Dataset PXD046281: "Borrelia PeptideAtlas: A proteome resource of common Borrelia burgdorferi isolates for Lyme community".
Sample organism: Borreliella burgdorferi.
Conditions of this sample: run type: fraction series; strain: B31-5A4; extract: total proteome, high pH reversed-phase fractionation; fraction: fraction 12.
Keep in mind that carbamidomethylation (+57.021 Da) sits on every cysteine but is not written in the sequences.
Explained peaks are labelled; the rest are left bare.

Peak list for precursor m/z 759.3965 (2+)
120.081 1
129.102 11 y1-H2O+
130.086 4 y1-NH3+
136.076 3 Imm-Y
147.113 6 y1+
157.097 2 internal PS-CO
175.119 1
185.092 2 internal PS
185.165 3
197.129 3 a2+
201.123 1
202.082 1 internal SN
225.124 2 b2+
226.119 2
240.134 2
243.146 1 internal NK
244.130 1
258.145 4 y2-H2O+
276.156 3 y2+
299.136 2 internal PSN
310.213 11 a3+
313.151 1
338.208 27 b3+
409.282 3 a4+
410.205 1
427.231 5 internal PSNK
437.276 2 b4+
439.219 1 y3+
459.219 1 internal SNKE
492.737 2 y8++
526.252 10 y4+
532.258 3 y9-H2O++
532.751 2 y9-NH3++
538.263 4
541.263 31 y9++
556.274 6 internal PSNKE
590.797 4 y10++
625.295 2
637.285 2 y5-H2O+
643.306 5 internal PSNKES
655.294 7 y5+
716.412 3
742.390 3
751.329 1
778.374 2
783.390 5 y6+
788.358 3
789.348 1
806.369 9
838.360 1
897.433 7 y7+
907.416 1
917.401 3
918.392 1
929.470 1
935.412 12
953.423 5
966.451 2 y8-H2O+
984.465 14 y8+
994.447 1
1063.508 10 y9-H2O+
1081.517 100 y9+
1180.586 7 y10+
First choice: [-18.0106]-EIIVPSNKESYEK [0.99]
PTMs: cyclisation to pyroglutamate on the N-terminus | Elemental formula: C68H108N16O23 | Theoretical neutral mass: 1516.7773 Da | Precursor mass error: +0.7 ppm | Intensity explained: 82% | Cleavages seen: 11 of 12 | Observed mass: 1516.778 Da | Stretches of unproven order: E1-I2